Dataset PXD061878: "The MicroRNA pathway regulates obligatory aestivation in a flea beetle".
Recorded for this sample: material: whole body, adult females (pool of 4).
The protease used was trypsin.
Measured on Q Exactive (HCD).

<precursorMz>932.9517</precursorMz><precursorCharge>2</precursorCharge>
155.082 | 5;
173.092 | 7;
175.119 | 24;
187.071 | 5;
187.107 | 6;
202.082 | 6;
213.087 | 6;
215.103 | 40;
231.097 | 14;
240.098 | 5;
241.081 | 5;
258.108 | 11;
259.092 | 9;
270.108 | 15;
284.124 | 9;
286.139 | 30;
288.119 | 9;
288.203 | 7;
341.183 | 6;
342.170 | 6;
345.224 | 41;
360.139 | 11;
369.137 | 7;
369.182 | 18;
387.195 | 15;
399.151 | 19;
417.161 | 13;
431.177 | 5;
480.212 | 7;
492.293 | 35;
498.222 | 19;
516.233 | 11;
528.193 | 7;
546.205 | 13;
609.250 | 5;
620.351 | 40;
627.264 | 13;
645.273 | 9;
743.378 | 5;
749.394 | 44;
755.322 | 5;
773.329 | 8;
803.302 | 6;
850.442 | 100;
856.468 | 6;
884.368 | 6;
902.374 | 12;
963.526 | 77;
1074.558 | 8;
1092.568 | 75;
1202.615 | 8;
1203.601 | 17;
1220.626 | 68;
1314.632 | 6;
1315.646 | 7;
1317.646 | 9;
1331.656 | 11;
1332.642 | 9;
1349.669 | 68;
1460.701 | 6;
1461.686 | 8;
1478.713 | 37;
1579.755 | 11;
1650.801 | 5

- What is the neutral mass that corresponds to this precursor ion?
  1863.889 Da, the result of (m/z minus 1.00728) times 2.

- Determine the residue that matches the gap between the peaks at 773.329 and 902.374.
  Subtraction gives 129.045, which matches the residue mass of glutamate (E) (129.043).

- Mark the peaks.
  850.442 [y7], 963.526 [y8], 1092.568 [y9], 1349.669 [y11], 1220.626 [y10], 749.394 [y6], 345.224 [y3], 215.103 [b2], 620.351 [y5], 1478.713 [y12], 492.293 [y4], 286.139 [b3], 175.119 [y1], 498.222 [b5-H2O], 1203.601 [y10-NH3], 270.108 [internal DAT-H2O], 231.097 [internal TE], 627.264 [b6-H2O], 417.161 [internal DATE], 902.374 [b8], 360.139 [internal TEE], 516.233 [b5], 258.108 [internal EQ], 1579.755 [y13], 1331.656 [y11-H2O], 1332.642 [y11-NH3], 288.119 [internal DAT], 645.273 [b6], 259.092 [internal EE], 1202.615 [y10-H2O], 773.329 [b7], 1461.686 [y12-NH3], 1074.558 [y9-H2O], 288.203 [y2], 173.092 [internal AT], 1460.701 [y12-H2O], 213.087 [internal TE-H2O], 187.107 [a2], 884.368 [b8-H2O], 240.098 [internal EQ-H2O], 241.081 [internal EE-H2O], 431.177 [internal ATEE], 187.071 [internal DA], 755.322 [b7-H2O], 1650.801 [y14], 155.082 [internal AT-H2O]

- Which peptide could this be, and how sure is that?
  1. VDATEEQELTEQFGIR	secure, 99%

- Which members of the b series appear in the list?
  b2, b3, b5, b6, b7 and b8.

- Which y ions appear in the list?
  y1, y2, y3, y4, y5, y6, y7, y8, y9, y10, y11, y12, y13 and y14.

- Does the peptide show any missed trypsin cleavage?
  Zero.